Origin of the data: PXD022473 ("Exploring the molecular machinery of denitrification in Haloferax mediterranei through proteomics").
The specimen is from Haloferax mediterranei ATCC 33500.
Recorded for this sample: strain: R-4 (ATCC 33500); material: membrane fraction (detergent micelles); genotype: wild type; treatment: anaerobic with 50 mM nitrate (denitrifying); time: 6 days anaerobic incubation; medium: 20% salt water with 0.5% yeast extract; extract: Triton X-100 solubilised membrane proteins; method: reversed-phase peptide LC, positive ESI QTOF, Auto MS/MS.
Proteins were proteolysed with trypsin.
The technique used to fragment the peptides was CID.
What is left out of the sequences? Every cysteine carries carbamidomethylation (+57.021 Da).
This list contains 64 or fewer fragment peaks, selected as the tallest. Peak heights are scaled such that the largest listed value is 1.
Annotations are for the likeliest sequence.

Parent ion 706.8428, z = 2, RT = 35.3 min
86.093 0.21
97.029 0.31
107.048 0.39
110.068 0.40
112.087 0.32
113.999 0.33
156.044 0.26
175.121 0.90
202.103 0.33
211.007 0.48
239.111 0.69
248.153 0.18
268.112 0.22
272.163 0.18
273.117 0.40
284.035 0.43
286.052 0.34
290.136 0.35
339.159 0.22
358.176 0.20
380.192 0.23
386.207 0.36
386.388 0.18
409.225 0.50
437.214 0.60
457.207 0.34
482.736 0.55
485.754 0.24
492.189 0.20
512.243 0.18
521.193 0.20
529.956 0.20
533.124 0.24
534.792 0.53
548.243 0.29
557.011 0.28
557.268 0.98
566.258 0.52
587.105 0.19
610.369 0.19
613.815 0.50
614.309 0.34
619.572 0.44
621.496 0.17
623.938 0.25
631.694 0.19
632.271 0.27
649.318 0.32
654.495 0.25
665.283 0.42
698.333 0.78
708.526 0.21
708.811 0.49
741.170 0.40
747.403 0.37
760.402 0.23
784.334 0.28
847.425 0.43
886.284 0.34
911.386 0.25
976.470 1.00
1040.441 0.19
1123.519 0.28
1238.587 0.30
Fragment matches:
mz,ion
175.121,y1 +R
760.402,y7
847.425,y8 +S
976.470,y9 +E
557.268,y10 2+ +H
613.815,y11 2+ +L
649.318,y12 2+ +A
437.214,b4
566.258,b5 +E
911.386,b9
1123.519,b11 +VL
1238.587,b12 +D
273.117,y2-NH3
386.207,y3-NH3
548.243,b5-H2O
272.163,a3
698.333,p-NH3 2+
380.192,internal LHE
112.087,Imm-R-NH3
Leading candidate: DALHESGNSVLDR
Confidence: 99%
Alternatives: none close
Molecular formula: C57H93N19O23
Calculated mass: 1411.6692 Da
Error: +1.3 ppm
Explained intensity: 39%
Protein's organism: Haloferax mediterranei
Order not shown by the fragments: G7-S9, V10-L11